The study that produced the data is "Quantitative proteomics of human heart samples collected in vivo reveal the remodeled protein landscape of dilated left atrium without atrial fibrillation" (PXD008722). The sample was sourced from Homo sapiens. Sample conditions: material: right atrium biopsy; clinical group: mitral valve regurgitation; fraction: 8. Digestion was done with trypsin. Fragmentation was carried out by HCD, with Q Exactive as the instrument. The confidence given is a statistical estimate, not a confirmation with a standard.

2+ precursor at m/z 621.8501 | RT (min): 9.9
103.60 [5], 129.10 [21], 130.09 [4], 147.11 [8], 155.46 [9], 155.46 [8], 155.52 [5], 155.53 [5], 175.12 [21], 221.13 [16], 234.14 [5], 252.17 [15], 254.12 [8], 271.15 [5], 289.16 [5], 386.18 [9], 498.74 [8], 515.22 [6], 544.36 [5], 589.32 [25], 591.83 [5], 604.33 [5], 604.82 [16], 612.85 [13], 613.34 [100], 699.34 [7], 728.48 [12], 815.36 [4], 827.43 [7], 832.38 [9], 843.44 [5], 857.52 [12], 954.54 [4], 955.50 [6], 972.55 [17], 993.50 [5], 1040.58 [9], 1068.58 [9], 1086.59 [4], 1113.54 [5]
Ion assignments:
613.34  p-NH3^2+
175.12  y1
972.55  y8
612.85  p-H2O^2+
857.52  y7
728.48  y6
1040.58  a9
386.18  b3
1068.58  b9
254.12  b2-NH3
827.43  b7
699.34  b6
515.22  b4
544.36  y4
271.15  b2
954.54  y8-H2O
What it could be:
* NRDEAIKQLR | 99%
PTMs: none | Chemical formula: C51H91N19O17 | Mass error: +1.3 ppm | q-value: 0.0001 | From protein: Myosin-9 (MYH9, P35579) | Protein positions: 1632-1641 | Species: Homo sapiens | Order not fixed by the main ion series: N1-R2, A5-I6, Q8-L9